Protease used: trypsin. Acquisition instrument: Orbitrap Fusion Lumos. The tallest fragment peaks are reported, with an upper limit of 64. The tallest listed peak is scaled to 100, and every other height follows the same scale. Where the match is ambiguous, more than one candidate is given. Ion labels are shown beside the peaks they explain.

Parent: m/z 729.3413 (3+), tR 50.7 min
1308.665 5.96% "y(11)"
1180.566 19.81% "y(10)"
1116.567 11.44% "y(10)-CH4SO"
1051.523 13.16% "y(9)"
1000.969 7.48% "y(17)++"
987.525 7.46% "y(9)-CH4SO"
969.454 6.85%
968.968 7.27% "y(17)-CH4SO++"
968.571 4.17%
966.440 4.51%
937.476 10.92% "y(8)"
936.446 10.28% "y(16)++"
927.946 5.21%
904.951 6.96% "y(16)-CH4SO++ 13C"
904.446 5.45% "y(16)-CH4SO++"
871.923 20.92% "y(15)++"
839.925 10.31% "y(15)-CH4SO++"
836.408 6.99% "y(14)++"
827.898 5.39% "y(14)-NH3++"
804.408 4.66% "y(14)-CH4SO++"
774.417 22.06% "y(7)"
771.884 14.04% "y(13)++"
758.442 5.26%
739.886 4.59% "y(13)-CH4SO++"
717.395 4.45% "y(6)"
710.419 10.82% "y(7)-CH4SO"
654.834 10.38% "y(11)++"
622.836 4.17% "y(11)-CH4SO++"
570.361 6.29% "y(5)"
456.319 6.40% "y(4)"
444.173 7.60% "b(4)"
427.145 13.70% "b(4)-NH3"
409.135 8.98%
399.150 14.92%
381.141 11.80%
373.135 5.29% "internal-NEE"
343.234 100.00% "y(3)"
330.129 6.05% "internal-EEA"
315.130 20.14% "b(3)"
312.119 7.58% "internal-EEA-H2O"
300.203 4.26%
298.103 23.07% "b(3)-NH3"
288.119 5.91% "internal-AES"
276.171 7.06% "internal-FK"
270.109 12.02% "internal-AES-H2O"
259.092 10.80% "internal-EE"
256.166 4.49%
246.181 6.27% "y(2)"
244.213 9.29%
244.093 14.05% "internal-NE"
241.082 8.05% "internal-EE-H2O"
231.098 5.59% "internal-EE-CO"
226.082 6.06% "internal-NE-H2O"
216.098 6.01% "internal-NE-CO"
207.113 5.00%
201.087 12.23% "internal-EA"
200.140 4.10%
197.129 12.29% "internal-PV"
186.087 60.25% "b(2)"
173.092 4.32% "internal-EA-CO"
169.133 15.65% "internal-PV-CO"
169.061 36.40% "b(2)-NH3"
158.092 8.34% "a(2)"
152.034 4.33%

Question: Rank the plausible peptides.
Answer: ANEEAESFKENYGM[+15.9949]NIPVK - firm